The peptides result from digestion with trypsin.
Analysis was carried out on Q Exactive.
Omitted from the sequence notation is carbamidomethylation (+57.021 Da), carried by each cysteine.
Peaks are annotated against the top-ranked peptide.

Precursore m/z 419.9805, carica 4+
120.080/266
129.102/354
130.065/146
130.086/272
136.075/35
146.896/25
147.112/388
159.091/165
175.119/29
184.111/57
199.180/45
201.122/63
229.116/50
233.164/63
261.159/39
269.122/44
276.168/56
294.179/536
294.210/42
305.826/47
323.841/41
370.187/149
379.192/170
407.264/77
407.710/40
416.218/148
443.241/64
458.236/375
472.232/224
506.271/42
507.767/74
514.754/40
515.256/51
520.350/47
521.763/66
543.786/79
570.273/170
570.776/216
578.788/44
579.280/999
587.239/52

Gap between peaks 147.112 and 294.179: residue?
The peaks are 147.067 apart, matching phenylalanine (F) with residue mass 147.068.

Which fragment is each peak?
579.280: b9²⁺, 294.179: y2, 147.112: y1, 129.102: y1-H2O, 130.086: y1-NH3, 120.080: immonium F, 472.232: b7²⁺, 570.776: b9-H2O²⁺ M+1, 570.273: b9-H2O²⁺, 379.192: b6²⁺, 159.091: immonium W, 370.187: b6-H2O²⁺, 407.264: y3, 521.763: b8²⁺, 201.122: internal-DL-CO, 233.164: internal-IF-CO, 276.168: y2-H2O, 587.239: b5, 229.116: internal-DL, 520.350: y4, 269.122: b2-NH3, 261.159: internal-IF

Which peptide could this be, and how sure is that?
ERGEDK[Trimethyl]WVDLIFK (prob. 0.90)

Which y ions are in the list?
y1, y2, y3 and y4.

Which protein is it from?
Elongation factor Tu (tufA, G9FI86), residues 189 to 201.

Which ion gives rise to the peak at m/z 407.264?
m/z 407.264 is labelled y3, which refers to the last 3 residues (IFK), charge 1+.

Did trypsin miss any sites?
The enzyme failed to cut after R2, giving a count of 1.